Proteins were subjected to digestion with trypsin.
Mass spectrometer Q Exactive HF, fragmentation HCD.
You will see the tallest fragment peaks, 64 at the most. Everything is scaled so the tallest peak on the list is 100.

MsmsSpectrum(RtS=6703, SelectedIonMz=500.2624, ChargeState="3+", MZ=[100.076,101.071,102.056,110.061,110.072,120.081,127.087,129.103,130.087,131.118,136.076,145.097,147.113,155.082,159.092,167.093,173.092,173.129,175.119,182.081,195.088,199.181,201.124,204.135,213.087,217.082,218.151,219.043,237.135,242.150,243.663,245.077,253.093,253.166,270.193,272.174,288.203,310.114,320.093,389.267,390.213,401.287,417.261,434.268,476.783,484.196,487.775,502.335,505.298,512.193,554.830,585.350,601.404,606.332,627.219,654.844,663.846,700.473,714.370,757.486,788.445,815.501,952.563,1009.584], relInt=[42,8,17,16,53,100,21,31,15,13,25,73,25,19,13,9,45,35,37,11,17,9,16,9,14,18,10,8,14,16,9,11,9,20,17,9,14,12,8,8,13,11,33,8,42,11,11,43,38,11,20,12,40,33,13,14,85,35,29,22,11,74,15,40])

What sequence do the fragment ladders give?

Precursor m/z 500.2624 at 3+ works out to 1497.765 Da neutral mass.

y series, reading in from the C-terminus, initial value water plus a proton (19.018):
y1 175.119: +156.101 = R
y2 288.203: +113.084 = L/I
y3 401.287: +113.084 = L/I
y4 502.335: +101.048 = T
y5 601.404: +99.069 = V
y6 700.473: +99.069 = V
y7 815.501: +115.028 = D
y8 952.563: +137.062 = H
y9 1009.584: +57.021 = G
Whole peptide (MH+) minus the last y ion: 489.19 = an open gap

So far the sequence reads {489.19}GHDVVTLLR, with masses in place of the unread parts. Mass does not tell L from I, so L stands for either.

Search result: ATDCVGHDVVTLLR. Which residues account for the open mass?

Gap 489.19 -> ATDCV (489.189)
The whole peptide comes to 1497.761 Da, against 1497.765 measured.

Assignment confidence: secure, 99%
Explained peaks:
* 663.846 = y12^2+
* 815.501 = y7
* 145.097 = a2
* 110.072 = Imm-H
* 173.092 = b2
* 502.335 = y4
* 476.783 = y8^2+
* 1009.584 = y9
* 601.404 = y5
* 505.298 = y9^2+
* 175.119 = y1
* 173.129 = VT-CO internal
* 700.473 = y6
* 606.332 = y11^2+
* 714.370 = y13^2+
* 554.830 = y10^2+
* 155.082 = b2-H2O
* 217.082 = TD internal
* 270.193 = y2-H2O
* 195.088 = GH internal
* 201.124 = VT internal
* 952.563 = y8
* 288.203 = y2
* 654.844 = y12-H2O^2+
* 310.114 = GHD internal
* 401.287 = y3
* 253.093 = HD internal
* 167.093 = GH-CO internal
* 219.043 = DC internal
* 320.093 = TDC internal